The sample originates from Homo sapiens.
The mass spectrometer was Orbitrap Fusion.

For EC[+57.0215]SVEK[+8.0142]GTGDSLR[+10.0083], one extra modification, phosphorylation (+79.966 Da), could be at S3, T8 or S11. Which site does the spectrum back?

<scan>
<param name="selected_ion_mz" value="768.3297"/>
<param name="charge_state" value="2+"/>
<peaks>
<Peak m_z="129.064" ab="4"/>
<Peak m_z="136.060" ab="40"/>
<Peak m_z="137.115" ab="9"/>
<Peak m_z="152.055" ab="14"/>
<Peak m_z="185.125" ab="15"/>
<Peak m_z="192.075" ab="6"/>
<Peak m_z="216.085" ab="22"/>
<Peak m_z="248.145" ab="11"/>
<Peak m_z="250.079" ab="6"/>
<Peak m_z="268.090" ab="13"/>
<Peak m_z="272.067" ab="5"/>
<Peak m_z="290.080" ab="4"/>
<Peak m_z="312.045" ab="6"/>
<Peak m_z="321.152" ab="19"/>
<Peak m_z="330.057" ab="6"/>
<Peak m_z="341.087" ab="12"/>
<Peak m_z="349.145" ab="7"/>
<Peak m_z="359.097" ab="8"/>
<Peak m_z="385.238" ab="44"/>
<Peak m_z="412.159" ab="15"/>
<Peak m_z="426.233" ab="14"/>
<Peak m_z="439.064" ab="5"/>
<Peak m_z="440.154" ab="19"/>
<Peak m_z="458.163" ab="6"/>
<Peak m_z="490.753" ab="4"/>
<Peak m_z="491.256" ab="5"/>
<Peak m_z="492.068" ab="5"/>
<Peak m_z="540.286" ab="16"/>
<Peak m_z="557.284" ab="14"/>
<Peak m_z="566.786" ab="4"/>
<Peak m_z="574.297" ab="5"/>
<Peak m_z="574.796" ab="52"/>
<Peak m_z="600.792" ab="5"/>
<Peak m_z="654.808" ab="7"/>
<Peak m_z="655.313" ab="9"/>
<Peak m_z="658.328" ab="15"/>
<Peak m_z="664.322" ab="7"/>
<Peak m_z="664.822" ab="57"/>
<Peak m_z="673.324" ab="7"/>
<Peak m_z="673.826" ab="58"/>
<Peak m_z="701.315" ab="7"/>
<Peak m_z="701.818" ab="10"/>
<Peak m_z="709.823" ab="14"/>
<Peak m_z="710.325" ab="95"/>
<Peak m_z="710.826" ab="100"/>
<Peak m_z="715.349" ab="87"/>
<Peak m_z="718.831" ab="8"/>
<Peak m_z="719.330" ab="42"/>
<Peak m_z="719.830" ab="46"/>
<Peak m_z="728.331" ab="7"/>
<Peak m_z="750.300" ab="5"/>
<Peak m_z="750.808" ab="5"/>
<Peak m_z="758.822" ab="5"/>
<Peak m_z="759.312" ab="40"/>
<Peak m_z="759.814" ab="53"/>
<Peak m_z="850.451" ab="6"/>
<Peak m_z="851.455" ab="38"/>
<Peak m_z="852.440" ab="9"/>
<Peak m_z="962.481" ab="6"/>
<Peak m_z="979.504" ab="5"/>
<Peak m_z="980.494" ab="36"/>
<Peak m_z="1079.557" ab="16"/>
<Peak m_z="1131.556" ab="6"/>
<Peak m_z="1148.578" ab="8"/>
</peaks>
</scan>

y7 at 715.349, y8 at 851.455 and y9 at 980.494 can be explained by S3 but not by T8. What is seen for y3 at 385.238, y7 at 715.349 and y8 at 851.455 fits S3 and does not fit S11. The peptide is EC[+57.0215]S[+79.9663]VEK[+8.0142]GTGDSLR[+10.0083]; the site is S3.

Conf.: firm
Matched peaks: 185.125 -> y1, 385.238 -> y3, 557.284 -> y5, 658.328 -> y6, 715.349 -> y7, 851.455 -> y8, 426.233 -> y8^2, 980.494 -> y9, 490.753 -> y9^2, 1079.557 -> y10, 540.286 -> y10^2, 290.080 -> b2, 321.152 -> y6-NH3^2, 962.481 -> y9-H2O, 1148.578 -> y11-H3PO4, 574.796 -> y11-H3PO4^2, 654.808 -> y12-H3PO4^2, 272.067 -> b2-H2O, 359.097 -> b3-H3PO4, 439.064 -> b3-H2O, 458.163 -> b4-H3PO4, 719.330 -> parent-H3PO4^2, 759.312 -> parent-H2O^2, 759.814 -> parent-NH3^2, 491.256 -> y9^2+i, 655.313 -> y12-H3PO4^2+i, 719.830 -> parent-H3PO4^2+i